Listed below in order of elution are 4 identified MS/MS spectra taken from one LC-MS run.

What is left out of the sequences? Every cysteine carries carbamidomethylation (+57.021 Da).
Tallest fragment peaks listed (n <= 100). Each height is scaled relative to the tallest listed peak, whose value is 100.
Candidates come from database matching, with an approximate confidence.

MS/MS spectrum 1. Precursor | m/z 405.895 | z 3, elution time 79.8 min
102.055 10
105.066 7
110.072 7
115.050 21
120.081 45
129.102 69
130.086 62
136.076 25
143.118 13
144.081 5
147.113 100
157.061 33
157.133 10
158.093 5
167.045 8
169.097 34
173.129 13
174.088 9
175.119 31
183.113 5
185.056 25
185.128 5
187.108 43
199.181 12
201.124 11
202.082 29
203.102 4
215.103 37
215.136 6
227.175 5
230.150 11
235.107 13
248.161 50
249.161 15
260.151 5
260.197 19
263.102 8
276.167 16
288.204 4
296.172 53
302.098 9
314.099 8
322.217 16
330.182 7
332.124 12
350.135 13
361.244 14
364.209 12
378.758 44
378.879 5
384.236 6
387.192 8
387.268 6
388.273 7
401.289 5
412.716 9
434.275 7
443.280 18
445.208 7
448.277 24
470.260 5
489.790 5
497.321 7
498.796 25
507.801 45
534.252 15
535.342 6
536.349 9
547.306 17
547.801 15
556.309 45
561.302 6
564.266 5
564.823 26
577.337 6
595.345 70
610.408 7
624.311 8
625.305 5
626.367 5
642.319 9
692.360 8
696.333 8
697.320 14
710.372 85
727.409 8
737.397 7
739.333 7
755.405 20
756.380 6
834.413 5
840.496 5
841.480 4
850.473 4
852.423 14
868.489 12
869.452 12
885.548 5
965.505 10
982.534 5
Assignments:
y1: 147.113
y2: 260.197
y5(2+): 322.217
y6(2+): 378.758
y7: 885.548
y7(2+): 443.280
y8(2+): 507.801
y9(2+): 564.823
b2: 202.082
y1-18: 129.102
y1-17: 130.086
y7-18(2+): 434.275
y8-18(2+): 498.796
y9-17(2+): 556.309
b2-17: 185.056
b3-17: 314.099
a2: 174.088
int(LRN): 384.236
int(LRNL): 497.321
E immonium: 102.055
Possible sequences:
#1 SNEELRNLIK: 0.99
Protein's organism: Homo sapiens

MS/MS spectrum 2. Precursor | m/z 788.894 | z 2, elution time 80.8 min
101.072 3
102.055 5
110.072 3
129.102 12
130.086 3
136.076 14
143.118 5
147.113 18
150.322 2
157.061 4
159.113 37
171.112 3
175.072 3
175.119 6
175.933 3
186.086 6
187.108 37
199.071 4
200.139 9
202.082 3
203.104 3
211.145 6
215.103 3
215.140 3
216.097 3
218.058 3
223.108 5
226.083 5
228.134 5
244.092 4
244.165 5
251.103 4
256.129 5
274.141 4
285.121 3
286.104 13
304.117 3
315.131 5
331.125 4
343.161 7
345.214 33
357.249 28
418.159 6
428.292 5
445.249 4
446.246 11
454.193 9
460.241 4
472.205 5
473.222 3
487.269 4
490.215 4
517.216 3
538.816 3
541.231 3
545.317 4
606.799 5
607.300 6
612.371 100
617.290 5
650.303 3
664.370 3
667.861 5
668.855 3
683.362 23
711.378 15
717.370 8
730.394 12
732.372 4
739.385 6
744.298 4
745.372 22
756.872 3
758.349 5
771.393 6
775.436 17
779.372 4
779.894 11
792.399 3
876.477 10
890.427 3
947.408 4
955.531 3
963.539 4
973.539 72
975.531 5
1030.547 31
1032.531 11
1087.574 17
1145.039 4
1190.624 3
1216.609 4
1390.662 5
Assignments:
y1: 147.113
y3: 357.249
y4: 428.292
y6: 612.371
y7: 775.436
y8: 876.477
y9: 973.539
y9(2+): 487.269
y10: 1087.574
y11: 1216.609
y13: 1390.662
y14(2+): 745.372
b2: 187.108
b3: 274.141
b5: 490.215
y1-18: 129.102
y1-17: 130.086
y9-18: 955.531
b3-18: 256.129
b4-18: 343.161
b5-18: 472.205
b9-18: 947.408
a2: 159.113
precursor-18(2+): 779.894
int(SS-18): 157.061
int(SS): 175.072
int(PL): 211.145
int(EN-28): 216.097
int(EN-18): 226.083
int(EN): 244.092
int(SEN): 331.125
int(SSEN): 418.159
int(PTYPSA): 617.290
E immonium: 102.055
Y immonium: 136.076
Possible sequences:
#1 SVSSENPTYPSAPLK: 0.99
Protein's organism: Homo sapiens

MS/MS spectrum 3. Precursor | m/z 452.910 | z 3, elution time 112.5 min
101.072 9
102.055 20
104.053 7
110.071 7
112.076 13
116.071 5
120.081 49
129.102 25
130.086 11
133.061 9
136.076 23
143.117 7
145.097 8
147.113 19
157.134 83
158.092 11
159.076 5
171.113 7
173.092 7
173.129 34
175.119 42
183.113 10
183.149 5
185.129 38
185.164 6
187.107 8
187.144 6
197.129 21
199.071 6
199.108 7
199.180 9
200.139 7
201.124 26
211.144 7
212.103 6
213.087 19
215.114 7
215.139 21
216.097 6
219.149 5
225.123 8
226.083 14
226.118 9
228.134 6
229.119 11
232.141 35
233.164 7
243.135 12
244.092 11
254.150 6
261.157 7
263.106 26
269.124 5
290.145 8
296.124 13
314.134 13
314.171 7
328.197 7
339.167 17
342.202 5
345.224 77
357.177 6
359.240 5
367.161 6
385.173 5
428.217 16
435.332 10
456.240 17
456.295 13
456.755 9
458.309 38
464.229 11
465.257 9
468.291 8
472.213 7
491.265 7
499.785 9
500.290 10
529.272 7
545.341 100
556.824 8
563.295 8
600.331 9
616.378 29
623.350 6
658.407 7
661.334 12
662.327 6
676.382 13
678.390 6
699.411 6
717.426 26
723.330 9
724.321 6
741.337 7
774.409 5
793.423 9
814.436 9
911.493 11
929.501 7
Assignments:
y1: 175.119
y2: 232.141
y3: 345.224
y4: 458.309
y5: 545.341
y6: 616.378
y7: 717.426
y9: 929.501
y9(2+): 465.257
b2: 185.129
b3: 314.171
b4: 428.217
b7: 741.337
y1-17: 158.092
y2-17: 215.114
y3-17: 328.197
y7-18: 699.411
y8-18: 814.436
y9-18: 911.493
b7-18: 723.330
b7-17: 724.321
a2: 157.134
int(LG-28): 143.117
int(TA-28): 145.097
int(AS): 159.076
int(LG): 171.113
int(TA): 173.092
int(SL-28): 173.129
int(SL-18): 183.113
int(SL): 201.124
int(NP): 212.103
int(PD): 213.087
int(LE-28): 215.139
int(EN-28): 216.097
int(LE-18): 225.123
int(EN-18): 226.083
int(LE): 243.135
int(EN): 244.092
int(PDT-18): 296.124
int(PDT): 314.134
int(LEN-18): 339.167
int(LEN): 357.177
int(PDTA): 385.173
E immonium: 102.055
Possible sequences:
#1 ALENPDTASLLGR: 0.99
Protein's organism: Homo sapiens

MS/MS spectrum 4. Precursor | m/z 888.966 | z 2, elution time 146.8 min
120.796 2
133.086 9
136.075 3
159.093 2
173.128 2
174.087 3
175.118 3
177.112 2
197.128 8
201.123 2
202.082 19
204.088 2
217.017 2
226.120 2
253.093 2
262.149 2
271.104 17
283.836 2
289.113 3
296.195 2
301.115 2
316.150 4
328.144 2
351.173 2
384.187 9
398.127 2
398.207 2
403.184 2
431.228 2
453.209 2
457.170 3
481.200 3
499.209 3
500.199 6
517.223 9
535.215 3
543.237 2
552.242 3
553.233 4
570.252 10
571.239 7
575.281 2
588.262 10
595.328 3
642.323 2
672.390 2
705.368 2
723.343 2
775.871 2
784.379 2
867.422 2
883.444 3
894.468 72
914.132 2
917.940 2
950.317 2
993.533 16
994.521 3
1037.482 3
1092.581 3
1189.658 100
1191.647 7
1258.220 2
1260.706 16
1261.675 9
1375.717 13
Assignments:
y1: 175.118
y2: 262.149
y8: 894.468
y9: 993.533
y11: 1189.658
y11(2+): 595.328
y12: 1260.706
y13: 1375.717
b2: 202.082
b3: 289.113
b5: 517.223
b6: 588.262
b8: 784.379
b9: 883.444
b3-18: 271.104
b4-18: 384.187
b5-18: 499.209
b5-17: 500.199
b6-18: 570.252
b6-17: 571.239
a2: 174.087
int(SL-28): 173.128
int(PV): 197.128
int(SL): 201.123
int(PVV): 296.195
int(SLD): 316.150
int(SSLD): 403.184
Possible sequences:
#1 NSSLDAPVVPSTTVFSR: 0.99
Protein's organism: Homo sapiens

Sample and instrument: Species sampled: Homo sapiens. Sample details: material: colorectal tissue, microdissected cells (FFPE); clinical group: normal mucosa. The digestion used trypsin. The peptide ions were fragmented by HCD.